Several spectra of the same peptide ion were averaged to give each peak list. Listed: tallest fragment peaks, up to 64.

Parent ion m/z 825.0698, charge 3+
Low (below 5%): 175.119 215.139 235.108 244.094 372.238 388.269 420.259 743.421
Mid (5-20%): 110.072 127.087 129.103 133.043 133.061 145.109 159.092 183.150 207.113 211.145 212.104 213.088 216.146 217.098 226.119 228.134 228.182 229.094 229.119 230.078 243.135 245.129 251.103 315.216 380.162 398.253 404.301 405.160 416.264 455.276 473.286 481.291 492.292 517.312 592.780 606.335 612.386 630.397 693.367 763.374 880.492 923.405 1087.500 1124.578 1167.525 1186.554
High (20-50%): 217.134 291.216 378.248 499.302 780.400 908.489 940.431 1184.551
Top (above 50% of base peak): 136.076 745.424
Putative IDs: {"(itraq4)-AVTTLDYFSFPFC(cam)SSNNSK(itraq4)": "firm"}
Modified residues: an iTRAQ 4-plex tag on the N-terminus, carbamidomethylation on C13 and an iTRAQ 4-plex tag on K19
Elemental formula: C106[13C]6H165N25[15N]2O34S
Calculated mass: 2472.1875 Da
Share of listed intensity explained: 80%
Order taken from the database: F8-F10
Assigned peaks: 133.043 = Imm-C(cam), 136.076 = Imm-Y, 145.109 = intact tag, 207.113 = internal FS-CO, 215.139 = internal TL, 216.146 = b1, 217.098 = internal FS-H2O, 217.134 = internal FP-CO, 229.094 = internal NN, 229.119 = internal LD, 235.108 = internal FS, 245.129 = internal FP, 291.216 = y1, 315.216 = b2, 378.248 = y2, 388.269 = a3, 398.253 = b3-H2O, 405.160 = internal PFC(cam), 416.264 = b3, 492.292 = y3, 499.302 = b4-H2O, 517.312 = b4, 592.780 = y9++, 606.335 = y4, 612.386 = b5-H2O, 630.397 = b5, 693.367 = y5, 745.424 = b6, 763.374 = y6-NH3, 780.400 = y6, 880.492 = a7, 908.489 = b7, 923.405 = y7-NH3, 940.431 = y7, 1087.500 = y8, 1124.578 = b9-H2O, 1167.525 = y9-NH3, 1184.551 = y9

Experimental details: Sample origin: Plasmodium falciparum. Precursor fragmentation: HCD.